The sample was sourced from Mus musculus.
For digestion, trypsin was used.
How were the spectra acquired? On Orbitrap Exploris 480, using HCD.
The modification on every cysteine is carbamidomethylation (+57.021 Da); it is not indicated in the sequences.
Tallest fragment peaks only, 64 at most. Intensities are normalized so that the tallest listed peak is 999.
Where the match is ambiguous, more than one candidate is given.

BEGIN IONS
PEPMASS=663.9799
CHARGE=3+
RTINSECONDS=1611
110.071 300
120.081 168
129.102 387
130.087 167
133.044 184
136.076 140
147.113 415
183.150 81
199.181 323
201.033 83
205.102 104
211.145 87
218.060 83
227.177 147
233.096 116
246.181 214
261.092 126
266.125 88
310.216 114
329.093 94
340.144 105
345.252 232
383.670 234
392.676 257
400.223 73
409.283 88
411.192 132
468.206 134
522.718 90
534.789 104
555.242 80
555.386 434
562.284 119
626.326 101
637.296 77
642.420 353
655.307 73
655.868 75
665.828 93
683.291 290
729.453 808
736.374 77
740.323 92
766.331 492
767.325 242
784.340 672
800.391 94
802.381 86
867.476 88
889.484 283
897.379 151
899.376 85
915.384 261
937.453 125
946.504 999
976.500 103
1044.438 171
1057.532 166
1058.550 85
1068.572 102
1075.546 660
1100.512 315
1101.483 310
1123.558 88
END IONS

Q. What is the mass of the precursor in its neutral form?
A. A neutral mass of 1988.918 Da follows from (m/z − 1.00728) × 3.

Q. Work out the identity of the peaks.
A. 147.113 (y1 +K); 246.181 (y2 +V); 345.252 (y3 +V); 555.386 (y5 +PI); 642.420 (y6 +S); 729.453 (y7 +S); 889.484 (y8 +C); 946.504 (y9 +G); 1075.546 (y10 +E); 340.144 (b3 +AMH); 468.206 (b4 +Q); 555.242 (b5 +S); 683.291 (b6 +Q); 784.340 (b7 +T); 392.676 (b7²⁺); 915.384 (b8 +M); 1044.438 (b9 +E); 522.718 (b9²⁺); 129.102 (y1-H2O); 130.087 (y1-NH3); 1057.532 (y10-H2O); 766.331 (b7-H2O); 767.325 (b7-NH3); 383.670 (b7-H2O²⁺); 897.379 (b8-H2O); 183.150 (int PI-CO); 205.102 (int TM-CO); 211.145 (int PI); 218.060 (int GC); 233.096 (int TM); 261.092 (int ME); 266.125 (int HQ); 310.216 (int PIV); 409.283 (int PIVV); 110.071 (imm(H)); 133.044 (imm(C(cam)))

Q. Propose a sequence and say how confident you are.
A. AMHQSQTMEGCSSPIVVK
Match confidence: 99%

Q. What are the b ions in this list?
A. b3, b4, b5, b6, b7, b8 and b9.

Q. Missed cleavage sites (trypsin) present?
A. There are none.

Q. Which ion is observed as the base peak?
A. The peak at m/z 946.504 is y9: the last 9 residues (GCSSPIVVK), charge 1+.

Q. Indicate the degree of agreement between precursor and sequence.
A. Error +3.0 ppm vs. calculated m/z 663.9779.